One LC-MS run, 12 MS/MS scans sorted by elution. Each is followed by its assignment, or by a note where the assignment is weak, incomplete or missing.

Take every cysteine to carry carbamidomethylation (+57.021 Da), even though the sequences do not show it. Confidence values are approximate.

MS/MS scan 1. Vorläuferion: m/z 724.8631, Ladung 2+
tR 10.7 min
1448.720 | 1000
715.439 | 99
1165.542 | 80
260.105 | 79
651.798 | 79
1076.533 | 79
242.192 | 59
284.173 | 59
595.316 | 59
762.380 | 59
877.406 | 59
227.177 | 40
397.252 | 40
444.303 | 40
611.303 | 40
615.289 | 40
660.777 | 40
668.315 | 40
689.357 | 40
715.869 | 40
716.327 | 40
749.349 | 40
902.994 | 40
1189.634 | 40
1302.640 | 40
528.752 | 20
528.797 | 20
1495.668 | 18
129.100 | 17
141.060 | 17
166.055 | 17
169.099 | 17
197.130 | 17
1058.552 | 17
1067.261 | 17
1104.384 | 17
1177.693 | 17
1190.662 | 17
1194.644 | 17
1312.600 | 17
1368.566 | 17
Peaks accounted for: 284.173 [y2]; 397.252 [y3]; 762.380 [y6]; 877.406 [y7]; 1076.533 [y9]; 1189.634 [y10]; 595.316 [y10++]; 260.105 [b2]; 1165.542 [b10]; 1302.640 [b11]; 651.798 [b11++]; 715.869 [p-H2O++]; 1448.720 [p]
Peptide candidates:
1) VCLKADSYDLHK (prob. 99%)
Precursor mass error: -0.9 ppm; Cleavages seen: 7 of 11

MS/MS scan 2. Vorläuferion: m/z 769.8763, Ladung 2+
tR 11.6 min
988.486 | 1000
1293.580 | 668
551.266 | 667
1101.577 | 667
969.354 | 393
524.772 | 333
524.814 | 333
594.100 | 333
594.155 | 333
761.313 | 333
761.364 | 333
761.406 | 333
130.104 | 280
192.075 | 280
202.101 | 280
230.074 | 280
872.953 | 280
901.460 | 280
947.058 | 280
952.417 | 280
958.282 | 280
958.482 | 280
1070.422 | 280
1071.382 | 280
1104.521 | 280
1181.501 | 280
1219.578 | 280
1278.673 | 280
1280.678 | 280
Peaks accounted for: 901.460 [y8]; 988.486 [y9]; 1101.577 [y10]; 230.074 [b2]; 551.266 [b5]; 1293.580 [b12]; 761.364 [p-NH3++]
Peptide candidates:
1) NDAHLSSDEPNLVK (prob. 90%)
Precursor mass error: +0.5 ppm; Cleavages seen: 5 of 13

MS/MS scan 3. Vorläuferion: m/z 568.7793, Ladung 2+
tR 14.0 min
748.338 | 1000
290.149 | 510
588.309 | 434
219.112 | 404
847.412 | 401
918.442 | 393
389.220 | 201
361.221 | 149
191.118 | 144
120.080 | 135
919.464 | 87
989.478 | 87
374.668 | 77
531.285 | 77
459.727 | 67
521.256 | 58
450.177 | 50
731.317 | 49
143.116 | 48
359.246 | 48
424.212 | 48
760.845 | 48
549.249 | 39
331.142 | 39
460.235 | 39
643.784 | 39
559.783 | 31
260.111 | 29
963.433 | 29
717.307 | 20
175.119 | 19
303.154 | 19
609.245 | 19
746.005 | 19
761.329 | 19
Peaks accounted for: 175.119 [y1]; 359.246 [y3]; 531.285 [y5]; 588.309 [y6]; 748.338 [y7]; 374.668 [y7++]; 847.412 [y8]; 424.212 [y8++]; 918.442 [y9]; 459.727 [y9++]; 989.478 [y10]; 219.112 [b2]; 290.149 [b3]; 389.220 [b4]; 549.249 [b5]; 731.317 [y7-NH3]; 191.118 [a2]; 361.221 [a4]; 521.256 [a5]; 559.783 [p-H2O++]; 331.142 [int. AVC]; 120.080 [imm F]
Peptide candidates:
1) FAAVCGGDIAR (prob. 99%)
Precursor mass error: -0.3 ppm; Cleavages seen: 8 of 10

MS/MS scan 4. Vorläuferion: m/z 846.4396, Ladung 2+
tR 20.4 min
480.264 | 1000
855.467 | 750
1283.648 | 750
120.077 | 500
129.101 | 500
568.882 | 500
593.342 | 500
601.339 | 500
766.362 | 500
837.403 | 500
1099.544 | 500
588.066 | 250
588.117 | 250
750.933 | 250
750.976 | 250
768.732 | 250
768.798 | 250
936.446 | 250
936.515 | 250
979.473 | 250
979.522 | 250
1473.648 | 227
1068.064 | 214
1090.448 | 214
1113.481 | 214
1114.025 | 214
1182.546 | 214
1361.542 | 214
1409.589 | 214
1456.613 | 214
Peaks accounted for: 766.362 [y8]; 837.403 [y9]; 1099.544 [y11]; 1283.648 [y13]; 480.264 [b5]; 593.342 [b6]; 855.467 [b8]; 129.101 [y1-H2O]; 120.077 [imm F]
Peptide candidates:
1) LSAHAIYVAGAFTGGEK (prob. 90%)
Precursor mass error: -1.9 ppm; Cleavages seen: 5 of 16

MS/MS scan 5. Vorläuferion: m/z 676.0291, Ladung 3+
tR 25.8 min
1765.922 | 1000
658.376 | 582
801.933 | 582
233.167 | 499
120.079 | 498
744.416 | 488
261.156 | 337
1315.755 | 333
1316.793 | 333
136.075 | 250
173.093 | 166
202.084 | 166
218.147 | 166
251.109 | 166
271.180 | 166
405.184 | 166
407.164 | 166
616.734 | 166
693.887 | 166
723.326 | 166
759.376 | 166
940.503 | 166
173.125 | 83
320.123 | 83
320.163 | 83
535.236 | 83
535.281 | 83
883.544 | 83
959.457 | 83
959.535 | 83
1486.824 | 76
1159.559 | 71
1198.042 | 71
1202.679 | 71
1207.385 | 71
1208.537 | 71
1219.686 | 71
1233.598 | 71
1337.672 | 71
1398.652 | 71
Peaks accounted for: 218.147 [y2]; 1315.755 [y12]; 658.376 [y12++]; 693.887 [y13++]; 744.416 [y14++]; 801.933 [y15++]; 1765.922 [y16]; 261.156 [b2]; 940.503 [b17++]; 233.167 [a2]; 173.093 [int. TA]; 120.079 [imm F]; 136.075 [imm Y]
Peptide candidates:
1) FLYDTAPSVEEKITTIAK (prob. 90%)
Precursor mass error: -0.8 ppm; Cleavages seen: 7 of 17

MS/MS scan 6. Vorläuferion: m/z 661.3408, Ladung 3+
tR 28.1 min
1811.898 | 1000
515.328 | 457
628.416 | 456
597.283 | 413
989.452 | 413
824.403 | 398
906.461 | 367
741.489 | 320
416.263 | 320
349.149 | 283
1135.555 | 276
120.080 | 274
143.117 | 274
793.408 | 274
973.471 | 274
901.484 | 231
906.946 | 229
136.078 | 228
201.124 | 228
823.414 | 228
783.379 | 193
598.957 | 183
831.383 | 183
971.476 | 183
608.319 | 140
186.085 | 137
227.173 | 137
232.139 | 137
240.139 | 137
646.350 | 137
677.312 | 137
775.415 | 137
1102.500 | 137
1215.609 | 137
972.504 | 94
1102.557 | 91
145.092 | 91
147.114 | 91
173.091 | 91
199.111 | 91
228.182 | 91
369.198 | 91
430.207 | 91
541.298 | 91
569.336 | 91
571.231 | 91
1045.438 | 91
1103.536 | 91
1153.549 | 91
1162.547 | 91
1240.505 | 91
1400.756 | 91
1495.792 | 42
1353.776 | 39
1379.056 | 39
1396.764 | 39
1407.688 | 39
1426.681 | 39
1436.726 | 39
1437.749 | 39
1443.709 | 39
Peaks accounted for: 232.139 [y2]; 369.198 [y3]; 831.383 [y7]; 989.452 [y9]; 1102.557 [y10]; 1215.609 [y11]; 608.319 [y11++]; 793.408 [y15++]; 1811.898 [y17]; 906.461 [y17++]; 143.117 [a2]; 597.283 [int. PEGEAI]; 120.080 [imm F]
Peptide candidates:
1) GIPEGEAIILSASNNFHGR (prob. 90%)
Precursor mass error: -0.6 ppm; Cleavages seen: 8 of 18

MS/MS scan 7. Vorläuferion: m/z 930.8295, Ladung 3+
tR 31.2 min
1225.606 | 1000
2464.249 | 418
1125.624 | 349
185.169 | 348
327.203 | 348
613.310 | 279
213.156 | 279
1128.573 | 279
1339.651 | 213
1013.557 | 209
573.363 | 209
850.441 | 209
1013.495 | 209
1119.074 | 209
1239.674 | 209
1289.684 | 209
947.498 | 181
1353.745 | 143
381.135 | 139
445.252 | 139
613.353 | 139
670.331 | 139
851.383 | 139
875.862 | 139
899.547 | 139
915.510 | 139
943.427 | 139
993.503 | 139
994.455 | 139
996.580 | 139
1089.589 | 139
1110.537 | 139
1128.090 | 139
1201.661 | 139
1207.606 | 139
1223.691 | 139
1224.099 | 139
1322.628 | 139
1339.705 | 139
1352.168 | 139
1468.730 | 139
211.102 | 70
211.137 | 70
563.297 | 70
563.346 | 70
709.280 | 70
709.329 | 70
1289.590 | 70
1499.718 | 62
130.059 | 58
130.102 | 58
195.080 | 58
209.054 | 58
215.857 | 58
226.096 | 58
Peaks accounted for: 1128.573 [y9]; 1225.606 [y10]; 613.310 [y10++]; 1339.651 [y11]; 670.331 [y11++]; 2464.249 [y21]; 1289.684 [y22++]; 213.156 [b2]; 327.203 [b3]; 899.547 [b8]; 996.580 [b9]; 1223.691 [b11]; 1110.537 [y9-H2O]; 1207.606 [y10-H2O]; 1322.628 [y11-NH3]; 1119.074 [y19-NH3++]
Peptide candidates:
1) VLNPLYAKPINVENPDYNDFTILK (prob. 90%)
Precursor mass error: +1.0 ppm; Cleavages seen: 8 of 23

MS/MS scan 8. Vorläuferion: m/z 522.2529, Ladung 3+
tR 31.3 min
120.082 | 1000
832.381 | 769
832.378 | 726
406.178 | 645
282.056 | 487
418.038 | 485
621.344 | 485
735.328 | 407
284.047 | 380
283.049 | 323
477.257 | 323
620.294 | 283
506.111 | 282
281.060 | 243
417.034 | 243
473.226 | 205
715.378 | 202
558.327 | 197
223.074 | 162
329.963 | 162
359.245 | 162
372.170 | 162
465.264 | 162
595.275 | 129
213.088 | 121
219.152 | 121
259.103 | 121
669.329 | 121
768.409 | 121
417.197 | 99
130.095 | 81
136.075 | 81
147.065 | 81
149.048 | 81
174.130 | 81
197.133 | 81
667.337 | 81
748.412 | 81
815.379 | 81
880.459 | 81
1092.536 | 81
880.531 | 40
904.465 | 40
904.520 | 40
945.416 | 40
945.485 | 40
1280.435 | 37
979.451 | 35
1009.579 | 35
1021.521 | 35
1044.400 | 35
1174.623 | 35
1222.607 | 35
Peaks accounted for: 620.294 [y4]; 735.328 [y5]; 832.378 [y6]; 979.451 [y7]; 1092.536 [y8]; 473.226 [b4]; 120.082 [imm F]
Peptide candidates:
1) LTEELFPDVCWR (prob. 90%)
Precursor mass error: -1.5 ppm; Cleavages seen: 5 of 11

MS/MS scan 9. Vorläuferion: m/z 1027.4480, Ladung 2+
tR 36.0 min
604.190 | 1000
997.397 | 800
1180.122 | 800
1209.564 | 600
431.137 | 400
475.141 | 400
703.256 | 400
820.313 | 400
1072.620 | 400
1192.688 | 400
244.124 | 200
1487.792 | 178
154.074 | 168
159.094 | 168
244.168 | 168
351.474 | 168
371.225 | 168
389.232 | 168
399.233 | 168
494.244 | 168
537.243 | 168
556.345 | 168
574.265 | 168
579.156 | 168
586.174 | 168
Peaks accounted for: 997.397 [y9]; 1209.564 [y11]; 475.141 [b4]; 604.190 [b5]; 703.256 [b6]; 586.174 [b5-H2O]; 431.137 [int. DGEE]
Peptide candidates:
1) [Acetyl]-MDGEEVAALVIDNGSGM[Oxidation]CK (prob. 90%)
Precursor mass error: +0.6 ppm; Cleavages seen: 5 of 18

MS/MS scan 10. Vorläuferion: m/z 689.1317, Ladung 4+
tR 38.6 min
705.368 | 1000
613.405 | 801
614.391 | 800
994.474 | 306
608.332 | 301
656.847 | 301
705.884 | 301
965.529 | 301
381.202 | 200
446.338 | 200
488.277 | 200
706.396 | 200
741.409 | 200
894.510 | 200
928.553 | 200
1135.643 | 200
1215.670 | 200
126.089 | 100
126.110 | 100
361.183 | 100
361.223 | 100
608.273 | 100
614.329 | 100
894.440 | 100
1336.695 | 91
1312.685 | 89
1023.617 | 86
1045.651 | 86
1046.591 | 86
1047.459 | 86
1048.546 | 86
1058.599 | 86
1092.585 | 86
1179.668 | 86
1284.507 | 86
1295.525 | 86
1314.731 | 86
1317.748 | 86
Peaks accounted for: 1215.670 [y11]; 608.332 [y11++]; 1312.685 [y12]; 656.847 [y12++]; 705.368 [y13++]; 488.277 [b4]; 1058.599 [b10]; 361.183 [int. FNV]
Peptide candidates:
1) LIFNVISSAITNAPPPDAMASLLNKR (prob. 60%)

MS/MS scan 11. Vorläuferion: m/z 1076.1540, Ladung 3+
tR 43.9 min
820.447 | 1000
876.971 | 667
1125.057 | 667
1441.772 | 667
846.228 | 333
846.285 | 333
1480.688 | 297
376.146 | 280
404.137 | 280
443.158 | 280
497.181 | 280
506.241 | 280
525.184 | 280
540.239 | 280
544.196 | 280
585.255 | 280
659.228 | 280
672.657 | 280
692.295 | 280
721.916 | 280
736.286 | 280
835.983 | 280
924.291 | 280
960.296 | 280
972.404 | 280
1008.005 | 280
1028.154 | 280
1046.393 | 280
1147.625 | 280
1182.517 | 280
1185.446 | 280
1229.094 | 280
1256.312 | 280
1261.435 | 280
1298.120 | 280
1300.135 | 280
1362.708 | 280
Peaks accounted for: 1441.772 [y12]; 820.447 [y14++]; 876.971 [y15++]; 1008.005 [y17++]; 1125.057 [y19++]; 846.285 [b7-H2O]; 376.146 [a3]
Peptide candidates:
1) [Gln->pyro-Glu]-QYEDDETNSFMMLPTDIALKEESYFVK (prob. 60%)

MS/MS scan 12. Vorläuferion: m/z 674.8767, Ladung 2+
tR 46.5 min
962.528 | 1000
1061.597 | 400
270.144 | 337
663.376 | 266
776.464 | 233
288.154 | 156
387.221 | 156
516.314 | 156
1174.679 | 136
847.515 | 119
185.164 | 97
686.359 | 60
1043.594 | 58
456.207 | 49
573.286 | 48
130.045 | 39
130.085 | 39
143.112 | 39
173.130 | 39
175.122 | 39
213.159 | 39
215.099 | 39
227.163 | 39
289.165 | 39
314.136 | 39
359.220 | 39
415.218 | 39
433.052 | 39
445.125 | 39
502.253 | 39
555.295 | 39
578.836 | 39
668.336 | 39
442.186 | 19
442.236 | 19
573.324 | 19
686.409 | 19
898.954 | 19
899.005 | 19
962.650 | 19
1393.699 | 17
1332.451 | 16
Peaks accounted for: 175.122 [y1]; 516.314 [y4]; 663.376 [y5]; 776.464 [y6]; 847.515 [y7]; 962.528 [y8]; 1061.597 [y9]; 1174.679 [y10]; 288.154 [b3]; 387.221 [b4]; 502.253 [b5]; 573.286 [b6]; 686.359 [b7]; 1043.594 [y9-H2O]; 578.836 [y10-H2O++]; 270.144 [b3-H2O]; 185.164 [int. IV-CO]; 213.159 [int. IV]; 415.218 [int. SIVD]
Peptide candidates:
1) SSIVDALFDLIR (prob. 99%)
Precursor mass error: -0.7 ppm; Cleavages seen: 8 of 11

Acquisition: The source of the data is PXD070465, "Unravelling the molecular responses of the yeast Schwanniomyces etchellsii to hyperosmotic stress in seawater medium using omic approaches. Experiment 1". Sample details: organism: Schwanniomyces etchellsii; strain: CECT 11406; material: yeast cells. Cleaved with trypsin. The mass spectrometer used for acquisition was TripleTOF 6600+.